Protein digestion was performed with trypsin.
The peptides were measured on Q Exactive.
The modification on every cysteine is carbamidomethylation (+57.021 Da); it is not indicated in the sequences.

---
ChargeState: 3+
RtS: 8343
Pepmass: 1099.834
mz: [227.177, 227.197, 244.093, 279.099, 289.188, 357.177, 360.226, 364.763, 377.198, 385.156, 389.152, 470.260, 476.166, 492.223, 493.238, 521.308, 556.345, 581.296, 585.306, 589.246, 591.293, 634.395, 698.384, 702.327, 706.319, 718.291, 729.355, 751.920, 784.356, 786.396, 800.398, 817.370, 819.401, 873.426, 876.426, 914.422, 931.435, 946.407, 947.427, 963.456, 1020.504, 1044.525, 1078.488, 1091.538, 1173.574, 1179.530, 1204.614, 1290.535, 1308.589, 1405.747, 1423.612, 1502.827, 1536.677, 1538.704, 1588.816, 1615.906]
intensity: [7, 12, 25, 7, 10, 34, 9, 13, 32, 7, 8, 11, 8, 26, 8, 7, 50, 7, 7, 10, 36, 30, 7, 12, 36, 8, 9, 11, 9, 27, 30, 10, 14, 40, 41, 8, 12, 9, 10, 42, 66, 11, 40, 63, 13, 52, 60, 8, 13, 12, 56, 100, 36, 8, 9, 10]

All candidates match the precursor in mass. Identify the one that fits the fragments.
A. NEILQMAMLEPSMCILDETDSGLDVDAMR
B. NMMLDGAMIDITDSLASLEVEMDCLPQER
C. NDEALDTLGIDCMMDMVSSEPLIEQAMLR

Answer A: NEILQMAMLEPSMCILDETDSGLDVDAMR. b and y ions matched in the spectrum: 20 for A, 1 for B and 0 for C.

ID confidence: 0.99
Fragment annotation: 1423.612 y13; 1179.530 y11; 963.456 y9; 876.426 y8; 1078.488 y10; 591.293 y5; 1536.677 y14; 706.319 y6; 357.177 b3; 377.198 y3; 800.398 b7; 492.223 y4; 244.093 b2; 819.401 y7; 1173.574 b10; 1308.589 y12; 702.327 PSMCIL internal; 931.435 b8; 1044.525 b9; 470.260 b4; 589.246 PSMCI internal; 729.355 b6; 476.166 PSMC internal; 914.422 b8-NH3; 581.296 b5-NH3; 227.177 IL internal
Looks chimeric with: IALDGKPCASIADYLTGM[Oxidation]TVLAFSDDPVAAAK, 3+, precursor 1099.89. Ions: 289.188 y3; 360.226 y4; 556.345 y6; 786.396 y8; 873.426 y9; 1020.504 y10; 1091.538 y11; 1204.614 y12